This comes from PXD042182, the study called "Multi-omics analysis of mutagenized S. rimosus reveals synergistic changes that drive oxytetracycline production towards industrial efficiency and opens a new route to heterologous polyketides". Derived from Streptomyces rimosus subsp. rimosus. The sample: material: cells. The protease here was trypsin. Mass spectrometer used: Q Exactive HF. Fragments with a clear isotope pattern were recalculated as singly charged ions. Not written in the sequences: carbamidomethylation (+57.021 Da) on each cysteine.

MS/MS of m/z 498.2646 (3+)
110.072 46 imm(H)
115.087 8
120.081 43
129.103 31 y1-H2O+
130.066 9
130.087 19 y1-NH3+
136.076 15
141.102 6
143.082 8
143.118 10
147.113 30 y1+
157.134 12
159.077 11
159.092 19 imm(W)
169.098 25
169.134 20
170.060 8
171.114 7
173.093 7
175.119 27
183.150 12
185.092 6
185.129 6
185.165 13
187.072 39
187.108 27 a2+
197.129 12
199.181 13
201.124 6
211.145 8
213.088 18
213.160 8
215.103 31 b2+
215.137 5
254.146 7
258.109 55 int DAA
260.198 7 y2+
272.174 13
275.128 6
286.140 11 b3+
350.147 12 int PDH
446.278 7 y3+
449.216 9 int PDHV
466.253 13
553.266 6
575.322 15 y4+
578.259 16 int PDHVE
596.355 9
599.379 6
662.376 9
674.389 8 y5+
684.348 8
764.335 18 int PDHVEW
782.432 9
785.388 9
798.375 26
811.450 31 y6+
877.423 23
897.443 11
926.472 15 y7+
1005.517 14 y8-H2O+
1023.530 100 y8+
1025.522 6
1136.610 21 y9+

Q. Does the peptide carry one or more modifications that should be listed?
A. The answer is no.

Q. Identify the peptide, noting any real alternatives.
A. VDAALPDHVEWLK - confident, 99%

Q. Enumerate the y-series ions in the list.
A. y1, y2, y3, y4, y5, y6, y7, y8 and y9.

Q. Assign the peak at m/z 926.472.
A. The peak at m/z 926.472 is assigned to y7+, which represents the last 7 residues (DHVEWLK), charge 1+.